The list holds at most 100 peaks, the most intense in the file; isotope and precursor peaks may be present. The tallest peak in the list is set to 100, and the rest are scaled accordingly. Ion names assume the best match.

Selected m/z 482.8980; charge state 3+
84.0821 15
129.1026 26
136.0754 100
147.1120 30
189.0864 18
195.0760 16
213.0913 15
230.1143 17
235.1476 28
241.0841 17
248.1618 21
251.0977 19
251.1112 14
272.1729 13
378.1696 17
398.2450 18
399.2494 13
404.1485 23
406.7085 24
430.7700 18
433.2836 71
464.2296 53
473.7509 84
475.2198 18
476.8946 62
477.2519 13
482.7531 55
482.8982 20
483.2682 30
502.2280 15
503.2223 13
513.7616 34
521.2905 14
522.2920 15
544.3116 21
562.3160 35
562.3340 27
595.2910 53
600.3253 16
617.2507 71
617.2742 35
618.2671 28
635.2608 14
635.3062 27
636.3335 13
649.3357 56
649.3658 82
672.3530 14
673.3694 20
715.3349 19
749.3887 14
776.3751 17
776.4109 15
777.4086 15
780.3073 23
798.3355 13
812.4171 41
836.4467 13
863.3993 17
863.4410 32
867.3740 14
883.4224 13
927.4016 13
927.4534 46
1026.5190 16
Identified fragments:
84.0821 immonium K-NH3
129.1026 y(1)-H2O
136.0754 immonium Y
147.1120 y(1)
230.1143 a(2)
241.0841 b(2)-NH3
378.1696 int. YVD
404.1485 b(3)-NH3
406.7085 y(7)^2+
433.2836 y(4)
464.2296 y(8)^2+
476.8946 parent-H2O^3+
482.8982 parent^3+
502.2280 b(4)-H2O
503.2223 b(4)-NH3
513.7616 y(9)^2+
544.3116 y(5)-H2O
562.3160 y(5)
595.2910 y(10)^2+
617.2507 b(5)-H2O
635.2608 b(5)
649.3658 y(6)
780.3073 b(6)-H2O
798.3355 b(6)
812.4171 y(7)
927.4534 y(8)
1026.5190 y(9)
Likeliest peptide: QEYVDYSESAKK (prob. 0.99)
Calculated monoisotopic mass: 1445.6674 Da; Intensity explained: 53%; Backbone bonds with an ion: 8 of 11; Taxon: Homo sapiens; Observed mass: 1445.672 Da; Order not shown by the fragments: Q1-E2, S9-K11

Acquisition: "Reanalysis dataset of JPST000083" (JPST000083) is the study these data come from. Organism(s): Homo sapiens. Experimental condition: strain: 414C2 induced pluripotent stem cell line; material: cells. Digest: trypsin. The peptides were measured on TripleTOF 5600.